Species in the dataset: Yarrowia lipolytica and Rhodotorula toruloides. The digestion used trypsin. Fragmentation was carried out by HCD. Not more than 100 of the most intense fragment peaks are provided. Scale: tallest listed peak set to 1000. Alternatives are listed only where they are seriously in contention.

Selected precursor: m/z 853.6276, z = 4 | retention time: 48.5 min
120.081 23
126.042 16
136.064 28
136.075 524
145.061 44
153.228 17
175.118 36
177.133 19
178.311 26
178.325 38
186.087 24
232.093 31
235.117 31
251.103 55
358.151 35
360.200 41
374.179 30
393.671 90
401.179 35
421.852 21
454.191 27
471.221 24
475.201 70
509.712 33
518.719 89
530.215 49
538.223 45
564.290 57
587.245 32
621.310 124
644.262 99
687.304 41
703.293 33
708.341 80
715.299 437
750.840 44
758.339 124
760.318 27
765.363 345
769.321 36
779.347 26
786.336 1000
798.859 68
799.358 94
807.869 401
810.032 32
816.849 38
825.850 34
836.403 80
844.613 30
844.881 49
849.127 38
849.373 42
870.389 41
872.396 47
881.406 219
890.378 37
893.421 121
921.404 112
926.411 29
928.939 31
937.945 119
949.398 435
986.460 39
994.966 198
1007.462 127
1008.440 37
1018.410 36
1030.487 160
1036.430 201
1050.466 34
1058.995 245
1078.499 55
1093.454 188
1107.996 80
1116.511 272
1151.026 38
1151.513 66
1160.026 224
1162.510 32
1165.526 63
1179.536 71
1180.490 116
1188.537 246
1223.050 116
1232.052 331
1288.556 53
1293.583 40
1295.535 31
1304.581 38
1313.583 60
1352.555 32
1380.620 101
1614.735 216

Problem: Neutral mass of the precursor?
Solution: Computed: 3410.481 Da. Method: (m/z − 1.00728) × 4.

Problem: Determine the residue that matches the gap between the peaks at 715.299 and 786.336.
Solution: The interval measures 71.037 and matches alanine (A), residue mass 71.037.

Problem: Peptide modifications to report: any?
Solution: Yes. Present: deamidation on N13.

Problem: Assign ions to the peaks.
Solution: 175.118 [y1 +R], 360.200 [y3 +GQ], 564.290 [y5 +GF], 621.310 [y6 +G], 708.341 [y7 +S], 765.363 [y8 +G], 836.403 [y9 +A], 893.421 [y10 +G], 1007.462 [y11 +N], 1078.499 [y12 +A], 1165.526 [y13 +S], 1293.583 [y14 +Q], 1380.620 [y15 +S], 1614.735 [y17 +PH], 807.869 [y17^2+], 881.406 [y18^2+ +F], 937.945 [y19^2+ +L], 994.966 [y20^2+ +N], 1030.487 [y21^2+ +A], 1058.995 [y22^2+ +G], 1116.511 [y23^2+ +N[Deamidated]], 1160.026 [y24^2+ +S], 1188.537 [y25^2+ +G], 1232.052 [y26^2+ +S], 1313.583 [y27^2+ +Y], 401.179 [b3 +RED], 530.215 [b4 +E], 587.245 [b5 +G], 644.262 [b6 +G], 715.299 [b7 +A], 358.151 [b7^2+], 786.336 [b8 +A], 393.671 [b8^2+], 949.398 [b9 +Y], 475.201 [b9^2+], 1036.430 [b10 +S], 518.719 [b10^2+], 1093.454 [b11 +G], 1180.490 [b12 +S], 825.850 [b17^2+], 1288.556 [b26^2+], 374.179 [y8-18^2+], 798.859 [y17-18^2+], 799.358 [y17-17^2+], 872.396 [y18-18^2+], 928.939 [y19-18^2+], 986.460 [y20-17^2+], 1107.996 [y23-17^2+], 1151.026 [y24-18^2+], 1151.513 [y24-17^2+], 1179.536 [y25-18^2+], 1223.050 [y26-18^2+], 1304.581 [y27-18^2+], 509.712 [b10-18^2+], 538.223 [b11-18^2+], 816.849 [b17-18^2+], 890.378 [b18-18^2+], 687.304 [a7], 758.339 [a8], 921.404 [a9], 1008.440 [a10], 849.127 [precursor-18^4+], 849.373 [precursor-17^4+], 145.061 [internal-SG], 186.087 [internal-AN], 232.093 [internal-SGS], 235.117 [internal-PH], 251.103 [internal-YS], 120.081 [immonium F], 136.075 [immonium Y]

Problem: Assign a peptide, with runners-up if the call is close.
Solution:
1. REDEGGAAYSGSN[Deamidated]GANLFPHSQSANGAGSGGFGQR, 0.98

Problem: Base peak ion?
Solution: For m/z 786.336, the assignment is b8: the first 8 residues (REDEGGAA), charge 1+.

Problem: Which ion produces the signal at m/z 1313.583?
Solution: It is y27^2+ at m/z 1313.583: the last 27 residues (YSGSNGANLFPHSQSANGAGSGGFGQR), charge 2+.